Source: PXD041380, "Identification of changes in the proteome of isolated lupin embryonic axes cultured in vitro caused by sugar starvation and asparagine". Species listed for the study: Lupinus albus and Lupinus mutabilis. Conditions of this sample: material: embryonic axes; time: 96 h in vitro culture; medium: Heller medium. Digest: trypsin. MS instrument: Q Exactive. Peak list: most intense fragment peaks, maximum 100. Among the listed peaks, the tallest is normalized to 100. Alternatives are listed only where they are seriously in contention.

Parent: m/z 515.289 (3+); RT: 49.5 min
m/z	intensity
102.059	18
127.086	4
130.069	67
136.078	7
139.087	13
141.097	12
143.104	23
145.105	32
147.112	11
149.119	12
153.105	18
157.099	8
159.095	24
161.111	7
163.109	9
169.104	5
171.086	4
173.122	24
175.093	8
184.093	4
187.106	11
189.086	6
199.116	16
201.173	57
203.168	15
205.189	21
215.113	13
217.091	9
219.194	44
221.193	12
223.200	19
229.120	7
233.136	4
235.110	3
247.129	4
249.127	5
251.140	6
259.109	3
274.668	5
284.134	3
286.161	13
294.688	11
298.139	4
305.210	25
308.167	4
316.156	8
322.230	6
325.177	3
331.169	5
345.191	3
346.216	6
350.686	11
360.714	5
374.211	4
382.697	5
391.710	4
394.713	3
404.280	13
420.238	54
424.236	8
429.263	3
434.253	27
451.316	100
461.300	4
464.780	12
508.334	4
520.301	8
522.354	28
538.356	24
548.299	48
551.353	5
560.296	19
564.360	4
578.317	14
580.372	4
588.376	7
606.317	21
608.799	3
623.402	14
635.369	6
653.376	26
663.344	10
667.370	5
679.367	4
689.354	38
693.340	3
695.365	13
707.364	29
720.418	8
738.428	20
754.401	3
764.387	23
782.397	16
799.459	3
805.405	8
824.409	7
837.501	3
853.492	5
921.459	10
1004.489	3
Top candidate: [iTRAQ8plex]-DWTVDTAK[iTRAQ8plex]
Conf.: 0.99
Calculated mass: 1542.8503 Da | Share of listed intensity explained: 28% | Bonds covered: 7 of 7 | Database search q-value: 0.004 | Residues whose order the peaks leave open: none
Assignments: [(305.21, "tag ion"), (360.71, "y4-H2O(2+)"), (420.24, "b1"), (451.32, "y1"), (522.35, "y2"), (578.32, "a2"), (606.32, "b2"), (623.40, "y3"), (679.37, "a3"), (689.35, "b3-H2O"), (707.36, "b3"), (720.42, "y4-H2O"), (738.43, "y4"), (837.50, "y5"), (921.46, "b5"), (1004.49, "b6-H2O")]